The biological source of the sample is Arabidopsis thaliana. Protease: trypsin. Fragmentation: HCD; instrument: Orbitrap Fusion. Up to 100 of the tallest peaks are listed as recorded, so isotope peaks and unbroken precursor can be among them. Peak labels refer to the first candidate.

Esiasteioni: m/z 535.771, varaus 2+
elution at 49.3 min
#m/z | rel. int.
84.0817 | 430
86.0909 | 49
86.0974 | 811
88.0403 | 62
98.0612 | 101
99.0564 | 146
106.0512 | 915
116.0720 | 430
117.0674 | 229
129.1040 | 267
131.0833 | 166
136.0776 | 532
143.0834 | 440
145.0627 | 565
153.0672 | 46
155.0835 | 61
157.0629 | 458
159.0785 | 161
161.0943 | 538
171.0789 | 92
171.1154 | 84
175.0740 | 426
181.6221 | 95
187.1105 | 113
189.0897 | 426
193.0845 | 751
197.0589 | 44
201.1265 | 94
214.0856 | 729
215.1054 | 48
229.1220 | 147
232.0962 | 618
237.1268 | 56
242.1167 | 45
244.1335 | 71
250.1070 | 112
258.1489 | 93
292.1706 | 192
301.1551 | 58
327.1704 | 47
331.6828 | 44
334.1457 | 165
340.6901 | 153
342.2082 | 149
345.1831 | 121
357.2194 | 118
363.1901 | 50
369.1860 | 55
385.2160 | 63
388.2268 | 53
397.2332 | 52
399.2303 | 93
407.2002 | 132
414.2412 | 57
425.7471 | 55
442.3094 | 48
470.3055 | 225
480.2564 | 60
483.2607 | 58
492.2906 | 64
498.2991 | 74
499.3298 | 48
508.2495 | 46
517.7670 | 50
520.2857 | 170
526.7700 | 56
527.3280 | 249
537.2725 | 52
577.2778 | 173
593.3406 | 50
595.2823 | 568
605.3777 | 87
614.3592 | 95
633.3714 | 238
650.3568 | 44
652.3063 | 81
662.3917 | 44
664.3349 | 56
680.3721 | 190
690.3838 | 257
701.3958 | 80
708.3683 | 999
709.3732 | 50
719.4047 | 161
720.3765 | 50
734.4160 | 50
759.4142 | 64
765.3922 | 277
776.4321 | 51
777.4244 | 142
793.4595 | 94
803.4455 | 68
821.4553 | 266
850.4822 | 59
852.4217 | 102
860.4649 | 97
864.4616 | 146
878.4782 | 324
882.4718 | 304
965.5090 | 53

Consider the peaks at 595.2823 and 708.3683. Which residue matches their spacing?
The match is leucine or isoleucine (L/I): gap 113.0860, residue mass 113.0841.

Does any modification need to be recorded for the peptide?
No, none.

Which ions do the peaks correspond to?
- y1+, 106.0512
- y2+, 193.0845
- y3+, 250.1070
- y4+, 363.1901
- y7+, 719.4047
- y8+, 882.4718
- b2+, 189.0897
- b4+, 480.2564
- b5+, 595.2823
- b6+, 708.3683
- b7+, 821.4553
- b8+, 878.4782
- b9+, 965.5090
- b9++, 483.2607
- y1-H2O+, 88.0403
- y2-H2O+, 175.0740
- y3-H2O+, 232.0962
- y4-H2O+, 345.1831
- y7-H2O+, 701.3958
- y8-H2O+, 864.4616
- b2-H2O+, 171.0789
- b3-H2O+, 334.1457
- b7-H2O+, 803.4455
- b8-H2O+, 860.4649
- a2+, 161.0943
- a6+, 680.3721
- a7+, 793.4595
- a8+, 850.4822
- precursor-H2O++, 526.7700
- GS-CO internal, 117.0674
- GS internal, 145.0627
- LG internal, 171.1154
- DI-CO internal, 201.1265
- DI internal, 229.1220
- KD internal, 244.1335
- LGS internal, 258.1489
- YK internal, 292.1706
- DIL internal, 342.2082
- KDI internal, 357.2194
- DILG internal, 399.2303
- YKD internal, 407.2002
- KDIL internal, 470.3055
- TYKD internal, 508.2495
- YKDI internal, 520.2857
- imm. K-NH3, 84.0817
- imm. L/I, 86.0974
- imm. Y, 136.0776
- b6+ isotope, 709.3732

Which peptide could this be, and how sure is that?
STYKDILGSS (99%)

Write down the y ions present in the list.
y1, y2, y3, y4, y7 and y8.

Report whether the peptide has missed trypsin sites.
The missed-cleavage count is 1, with no cut after K4.